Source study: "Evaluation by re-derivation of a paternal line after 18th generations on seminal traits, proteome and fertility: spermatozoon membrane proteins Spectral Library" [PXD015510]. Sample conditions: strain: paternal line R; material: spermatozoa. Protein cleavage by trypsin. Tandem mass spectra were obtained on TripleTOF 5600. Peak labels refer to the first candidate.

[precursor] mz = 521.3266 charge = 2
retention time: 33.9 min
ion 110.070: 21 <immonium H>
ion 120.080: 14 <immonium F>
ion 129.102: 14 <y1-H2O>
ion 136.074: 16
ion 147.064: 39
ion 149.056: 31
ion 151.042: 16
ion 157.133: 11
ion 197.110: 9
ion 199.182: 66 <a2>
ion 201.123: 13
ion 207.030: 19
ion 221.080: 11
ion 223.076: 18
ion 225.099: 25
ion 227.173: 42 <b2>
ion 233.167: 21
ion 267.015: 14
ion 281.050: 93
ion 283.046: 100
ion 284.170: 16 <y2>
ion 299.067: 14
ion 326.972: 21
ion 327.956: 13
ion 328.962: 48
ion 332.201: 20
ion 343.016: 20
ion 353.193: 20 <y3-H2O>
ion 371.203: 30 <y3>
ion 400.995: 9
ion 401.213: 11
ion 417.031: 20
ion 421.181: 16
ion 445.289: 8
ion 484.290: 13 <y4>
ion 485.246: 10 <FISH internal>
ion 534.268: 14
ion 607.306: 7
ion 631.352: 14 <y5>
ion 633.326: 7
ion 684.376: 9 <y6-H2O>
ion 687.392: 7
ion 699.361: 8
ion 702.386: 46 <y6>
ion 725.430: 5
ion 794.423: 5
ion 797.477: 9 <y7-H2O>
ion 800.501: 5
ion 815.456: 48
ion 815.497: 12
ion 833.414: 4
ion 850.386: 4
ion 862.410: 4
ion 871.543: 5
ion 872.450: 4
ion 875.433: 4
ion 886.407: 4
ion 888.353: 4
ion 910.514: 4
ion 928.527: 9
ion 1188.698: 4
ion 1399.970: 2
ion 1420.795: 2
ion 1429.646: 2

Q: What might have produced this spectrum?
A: ILIAFISHK
How sure: 99%

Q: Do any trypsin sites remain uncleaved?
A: Zero.

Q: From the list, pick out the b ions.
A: b2.